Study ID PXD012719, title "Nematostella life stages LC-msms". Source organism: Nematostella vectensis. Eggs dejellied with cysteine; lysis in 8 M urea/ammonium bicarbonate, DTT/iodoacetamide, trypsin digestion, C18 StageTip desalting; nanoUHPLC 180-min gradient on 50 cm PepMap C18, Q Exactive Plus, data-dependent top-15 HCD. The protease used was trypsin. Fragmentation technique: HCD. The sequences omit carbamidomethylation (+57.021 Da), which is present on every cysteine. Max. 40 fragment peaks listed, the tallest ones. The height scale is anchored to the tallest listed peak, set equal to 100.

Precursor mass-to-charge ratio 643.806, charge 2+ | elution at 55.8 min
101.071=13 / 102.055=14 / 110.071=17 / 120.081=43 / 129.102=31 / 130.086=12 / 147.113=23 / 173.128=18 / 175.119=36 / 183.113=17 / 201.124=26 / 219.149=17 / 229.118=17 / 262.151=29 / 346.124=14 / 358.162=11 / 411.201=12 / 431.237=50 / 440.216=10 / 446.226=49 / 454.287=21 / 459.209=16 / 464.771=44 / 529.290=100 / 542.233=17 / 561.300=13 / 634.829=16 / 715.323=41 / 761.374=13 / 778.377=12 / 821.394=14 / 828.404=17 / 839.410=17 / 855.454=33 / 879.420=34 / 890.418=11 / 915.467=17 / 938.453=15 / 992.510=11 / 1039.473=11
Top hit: LSEELGPDPSDK
Confidence: 0.99
Competing matches: none close
Modifications: none | Molecular formula: C54H87N13O23 | Bonds covered: 6 of 11 | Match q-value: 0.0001 | Taxon: Nematostella vectensis | Precursor neutral mass: 1285.597 Da
Marked peaks:
y1: 147.113
y4: 446.226
y7: 715.323
y7++: 358.162
y8: 828.404
b2: 201.124
b4: 459.209
b9: 938.453
y1-H2O: 129.102
y1-NH3: 130.086
b2-H2O: 183.113
a2: 173.128
int. SEE: 346.124
imm E: 102.055